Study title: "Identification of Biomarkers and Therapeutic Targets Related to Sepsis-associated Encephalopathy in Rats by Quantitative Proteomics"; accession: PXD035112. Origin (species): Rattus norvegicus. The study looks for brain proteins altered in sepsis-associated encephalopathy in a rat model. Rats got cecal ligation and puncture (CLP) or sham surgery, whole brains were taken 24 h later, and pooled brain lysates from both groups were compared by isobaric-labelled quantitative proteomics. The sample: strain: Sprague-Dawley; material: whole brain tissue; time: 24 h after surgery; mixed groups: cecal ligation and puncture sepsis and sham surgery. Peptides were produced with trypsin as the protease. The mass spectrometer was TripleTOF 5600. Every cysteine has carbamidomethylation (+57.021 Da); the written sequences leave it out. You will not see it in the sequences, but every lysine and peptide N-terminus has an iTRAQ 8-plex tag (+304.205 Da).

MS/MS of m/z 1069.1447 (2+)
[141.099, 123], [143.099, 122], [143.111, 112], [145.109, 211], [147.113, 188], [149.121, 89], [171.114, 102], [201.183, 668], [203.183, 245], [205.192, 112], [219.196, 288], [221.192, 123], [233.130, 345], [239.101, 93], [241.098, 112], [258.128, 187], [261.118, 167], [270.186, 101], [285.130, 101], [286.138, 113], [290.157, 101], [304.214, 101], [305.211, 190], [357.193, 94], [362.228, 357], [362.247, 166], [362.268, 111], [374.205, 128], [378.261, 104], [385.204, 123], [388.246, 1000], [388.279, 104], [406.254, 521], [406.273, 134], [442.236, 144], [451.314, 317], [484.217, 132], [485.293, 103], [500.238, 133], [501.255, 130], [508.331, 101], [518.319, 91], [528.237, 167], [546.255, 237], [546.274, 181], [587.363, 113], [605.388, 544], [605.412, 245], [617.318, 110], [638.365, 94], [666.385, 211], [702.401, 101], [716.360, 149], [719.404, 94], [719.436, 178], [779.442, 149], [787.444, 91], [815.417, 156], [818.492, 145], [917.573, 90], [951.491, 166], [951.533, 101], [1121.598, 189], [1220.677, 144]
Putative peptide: TPYLGDVAVVVNPGK (99%)
Mods: only the fixed ones
Backbone bonds with an ion: 11 of 14
Precursor neutral mass: 2136.275 Da
Peak assignments: y1 (451.314); y2 (508.331); y3 (605.388); y4 (719.436); y5 (818.492); y6 (917.573); b1 (406.254); b3 (666.385); b4 (779.442); b6 (951.491); b8 (1121.598); b9 (1220.677); y4-NH3 (702.401); b2-H2O (485.293); a1 (378.261); a3 (638.365); LGD internal (286.138); PYL internal (374.205); LGDV internal (385.204); intact tag (305.211)